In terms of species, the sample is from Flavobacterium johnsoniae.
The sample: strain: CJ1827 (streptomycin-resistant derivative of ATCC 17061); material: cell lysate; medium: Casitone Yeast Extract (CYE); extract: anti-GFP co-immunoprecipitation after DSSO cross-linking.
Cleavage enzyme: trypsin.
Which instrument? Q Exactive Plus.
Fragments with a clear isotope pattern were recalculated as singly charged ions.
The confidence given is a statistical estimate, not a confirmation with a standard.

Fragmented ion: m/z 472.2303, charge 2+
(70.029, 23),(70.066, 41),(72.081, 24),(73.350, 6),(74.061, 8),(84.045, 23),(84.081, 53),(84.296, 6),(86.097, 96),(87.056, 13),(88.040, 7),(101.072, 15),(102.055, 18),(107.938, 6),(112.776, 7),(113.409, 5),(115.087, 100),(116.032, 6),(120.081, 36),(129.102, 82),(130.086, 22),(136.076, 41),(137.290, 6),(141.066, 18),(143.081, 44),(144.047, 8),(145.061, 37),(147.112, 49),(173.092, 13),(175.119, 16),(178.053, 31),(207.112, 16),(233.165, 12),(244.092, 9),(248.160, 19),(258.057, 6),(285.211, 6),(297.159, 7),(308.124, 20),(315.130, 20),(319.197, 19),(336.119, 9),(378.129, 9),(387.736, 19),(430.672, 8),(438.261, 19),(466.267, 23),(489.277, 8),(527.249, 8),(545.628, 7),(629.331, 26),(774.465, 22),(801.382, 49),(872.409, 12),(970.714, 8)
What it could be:
- AAD[Carbamidomethyl]YFATK, probability 0.90
Chemical formula: C43H62N10O14; Monoisotopic mass: 942.4447 Da; Mass error: +1.4 ppm; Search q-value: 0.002; Precursor neutral mass: 942.446 Da
Fragment ions: y1 147.112, y2 248.160, y3 319.197, y4 466.267, y5 629.331, y6 801.382, y7 872.409, b2 143.081, b3 315.130, y1-H2O 129.102, y1-NH3 130.086, a2 115.087, T immonium 74.061, K-NH3 immonium 84.081, F immonium 120.081, Y immonium 136.076